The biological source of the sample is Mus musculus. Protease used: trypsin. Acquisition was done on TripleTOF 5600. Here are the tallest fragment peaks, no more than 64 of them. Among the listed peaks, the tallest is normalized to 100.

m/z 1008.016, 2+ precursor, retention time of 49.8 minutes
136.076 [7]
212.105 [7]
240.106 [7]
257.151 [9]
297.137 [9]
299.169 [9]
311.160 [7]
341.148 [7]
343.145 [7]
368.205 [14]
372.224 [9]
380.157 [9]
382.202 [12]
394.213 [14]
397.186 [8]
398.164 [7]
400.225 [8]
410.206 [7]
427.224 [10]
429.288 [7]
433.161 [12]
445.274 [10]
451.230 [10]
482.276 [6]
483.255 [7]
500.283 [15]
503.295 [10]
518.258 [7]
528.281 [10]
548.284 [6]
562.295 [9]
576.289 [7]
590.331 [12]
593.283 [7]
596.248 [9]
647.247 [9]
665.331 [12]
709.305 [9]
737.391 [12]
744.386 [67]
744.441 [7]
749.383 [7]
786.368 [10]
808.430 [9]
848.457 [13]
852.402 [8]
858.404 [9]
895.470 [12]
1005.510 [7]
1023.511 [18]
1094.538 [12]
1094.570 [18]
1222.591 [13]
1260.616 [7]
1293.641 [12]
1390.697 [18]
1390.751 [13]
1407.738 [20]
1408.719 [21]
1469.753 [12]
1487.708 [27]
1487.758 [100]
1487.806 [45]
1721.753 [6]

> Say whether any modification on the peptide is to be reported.
Negative.

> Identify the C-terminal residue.
Residue: arginine (R).

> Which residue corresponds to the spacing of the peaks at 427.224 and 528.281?
The spacing of 101.057 matches threonine (T), whose residue mass is 101.048.

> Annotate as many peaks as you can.
503.295,y5
590.331,y6 +S
737.391,y7 +F
808.430,y8 +A
895.470,y9 +S
1023.511,y10 +Q
1094.570,y11 +A
1293.641,y13 +AQ
1390.697,y14 +P
1487.758,y15 +P
744.386,y15++
299.169,b3 +GIQ
427.224,b5 +GA
528.281,b6 +T
1005.510,y10-H2O
1469.753,y15-H2O
410.206,b5-NH3
1260.616,b14-H2O
500.283,a6

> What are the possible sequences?
GIQGATPPAQAQSAFSGLTGR
Posterior probability: 0.99
Runners-up: none close

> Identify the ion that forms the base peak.
mz=1487.758; ion=y15; description=the last 15 residues (PPAQAQSAFSGLTGR), charge 1+

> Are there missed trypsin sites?
No.

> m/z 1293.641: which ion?
Peak at m/z 1293.641, assigned y13: the last 13 residues (AQAQSAFSGLTGR), charge 1+.